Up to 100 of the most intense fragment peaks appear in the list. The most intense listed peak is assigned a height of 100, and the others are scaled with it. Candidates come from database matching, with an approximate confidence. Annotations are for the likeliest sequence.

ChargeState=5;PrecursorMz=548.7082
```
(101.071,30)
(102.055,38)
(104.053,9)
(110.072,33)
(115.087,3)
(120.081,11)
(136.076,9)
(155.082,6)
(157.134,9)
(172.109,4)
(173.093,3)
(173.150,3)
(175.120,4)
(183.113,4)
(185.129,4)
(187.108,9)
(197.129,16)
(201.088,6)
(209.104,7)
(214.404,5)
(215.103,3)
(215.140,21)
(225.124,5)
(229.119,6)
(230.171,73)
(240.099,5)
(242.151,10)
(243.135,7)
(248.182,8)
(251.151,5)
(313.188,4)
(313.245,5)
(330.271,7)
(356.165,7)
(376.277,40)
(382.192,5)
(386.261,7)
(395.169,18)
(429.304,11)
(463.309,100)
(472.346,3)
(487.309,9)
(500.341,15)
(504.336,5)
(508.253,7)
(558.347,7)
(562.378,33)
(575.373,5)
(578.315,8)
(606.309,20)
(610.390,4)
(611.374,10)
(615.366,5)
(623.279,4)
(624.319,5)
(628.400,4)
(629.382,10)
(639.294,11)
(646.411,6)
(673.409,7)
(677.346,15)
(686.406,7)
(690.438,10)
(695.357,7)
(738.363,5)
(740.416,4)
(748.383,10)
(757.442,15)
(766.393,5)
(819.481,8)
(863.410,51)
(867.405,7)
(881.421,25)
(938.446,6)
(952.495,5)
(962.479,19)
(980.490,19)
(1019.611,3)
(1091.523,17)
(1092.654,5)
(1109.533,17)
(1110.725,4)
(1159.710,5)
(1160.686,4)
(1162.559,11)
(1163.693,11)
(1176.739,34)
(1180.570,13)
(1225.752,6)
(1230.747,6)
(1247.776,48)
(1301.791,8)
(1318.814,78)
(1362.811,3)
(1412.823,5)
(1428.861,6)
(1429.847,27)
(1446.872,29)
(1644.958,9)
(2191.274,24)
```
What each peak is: 376.277 [y1 +K[TMT6plex]], 463.309 [y2 +S], 562.378 [y3 +V], 690.438 [y4 +Q], 819.481 [y5 +E], 1176.739 [y6 +K[TMT6plex]], 1247.776 [y7 +A], 1318.814 [y8 +A], 1446.872 [y9 +Q], 243.135 [b2 +EL], 624.319 [b5 +MLH], 695.357 [b6 +A], 766.393 [b7 +A], 881.421 [b8 +D], 980.490 [b9 +V], 1109.533 [b10 +E], 1180.570 [b11 +A], 673.409 [y4-NH3], 1159.710 [y6-NH3], 1230.747 [y7-NH3], 1301.791 [y8-NH3], 1428.861 [y9-H2O], 1429.847 [y9-NH3], 225.124 [b2-H2O], 356.165 [b3-H2O], 606.309 [b5-H2O], 677.346 [b6-H2O], 748.383 [b7-H2O], 863.410 [b8-H2O], 962.479 [b9-H2O], 1091.523 [b10-H2O], 1162.559 [b11-H2O], 738.363 [b14-NH3++], 102.055 [a1], 215.140 [a2], 952.495 [a9], 157.134 [internal AL-CO], 173.093 [internal EA-CO], 185.129 [internal AL], 187.108 [internal VS], 201.088 [internal EA], 209.104 [internal HA], 215.103 [internal DV], 229.119 [internal VE], 242.151 [internal LQ], 251.151 [internal LH], 313.188 [internal ALQ], 382.192 [internal MLH], 395.169 [internal HAAD], 429.304 [internal AK[TMT6plex]], 487.309 [internal K[TMT6plex]E], 500.341 [internal AAK[TMT6plex]], 558.347 [internal AK[TMT6plex]E], 615.366 [internal K[TMT6plex]EQ], 628.400 [internal QAAK[TMT6plex]], 629.382 [internal AAK[TMT6plex]E], 686.406 [internal AK[TMT6plex]EQ], 101.071 [immonium Q], 104.053 [immonium M], 110.072 [immonium H], 230.171 [intact tag]
Leading candidate: ELMLHAADVEALQAAK[TMT6plex]EQVSK[TMT6plex]
Probability: 99%
Monoisotopic mass: 2738.5042 Da; Error: +0.1 ppm; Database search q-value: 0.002; Protein match: Nucleoprotein TPR (TPR, P12270); Location: 1085-1105; Taxon: Homo sapiens

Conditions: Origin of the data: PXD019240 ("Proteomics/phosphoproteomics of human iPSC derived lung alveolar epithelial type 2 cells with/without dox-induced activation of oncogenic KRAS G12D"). The analysed material came from Homo sapiens. The sample: strain: iPSC line with NKX2-1 GFP and SFTPC tdTomato reporters; material: iPSC-derived alveolar epithelial type 2 cells; genotype: doxycycline-inducible KRAS G12D in AAVS1; extract: whole proteome; tmt mix: doxycycline vs vehicle. The protein sample was treated with trypsin for digestion. MS/MS acquired on Q Exactive HF-X. Fragment m/z values are singly charged equivalents where a charge could be assigned, and as recorded otherwise.